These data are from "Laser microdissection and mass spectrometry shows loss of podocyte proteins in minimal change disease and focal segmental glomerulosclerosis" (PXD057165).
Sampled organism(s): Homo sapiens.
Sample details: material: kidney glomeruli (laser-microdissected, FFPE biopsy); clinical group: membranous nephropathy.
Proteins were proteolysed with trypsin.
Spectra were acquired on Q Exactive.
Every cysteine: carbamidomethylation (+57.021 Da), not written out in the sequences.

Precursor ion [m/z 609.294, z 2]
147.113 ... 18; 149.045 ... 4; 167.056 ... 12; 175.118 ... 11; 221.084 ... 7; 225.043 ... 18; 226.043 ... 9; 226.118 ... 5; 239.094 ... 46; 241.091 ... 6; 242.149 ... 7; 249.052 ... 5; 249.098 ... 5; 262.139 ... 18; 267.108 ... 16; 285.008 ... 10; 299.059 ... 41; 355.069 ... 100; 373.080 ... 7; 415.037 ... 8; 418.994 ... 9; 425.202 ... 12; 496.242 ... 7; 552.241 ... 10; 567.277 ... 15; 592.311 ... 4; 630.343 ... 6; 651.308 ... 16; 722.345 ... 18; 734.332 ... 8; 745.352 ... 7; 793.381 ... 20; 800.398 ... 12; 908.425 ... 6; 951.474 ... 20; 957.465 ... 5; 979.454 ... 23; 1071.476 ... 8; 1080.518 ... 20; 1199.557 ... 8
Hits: {"HEEK(fo)VAAYDK": "90%"}
Modified residues: formylation on K4; Monoisotopic mass: 1216.5724 Da; Share of listed intensity explained: 36%; Bonds covered: 8 of 9; From protein: Myosin-9 (MYH9, P35579); Protein positions: 1401-1410; Observed mass: 1216.573 Da
Annotated peaks: 147.113 -> y1 | 262.139 -> y2 | 425.202 -> y3 | 496.242 -> y4 | 567.277 -> y5 | 951.474 -> y8 | 1080.518 -> y9 | 267.108 -> b2 | 552.241 -> b4 | 651.308 -> b5 | 722.345 -> b6 | 793.381 -> b7 | 1071.476 -> b9 | 249.098 -> b2-H2O | 242.149 -> VAA internal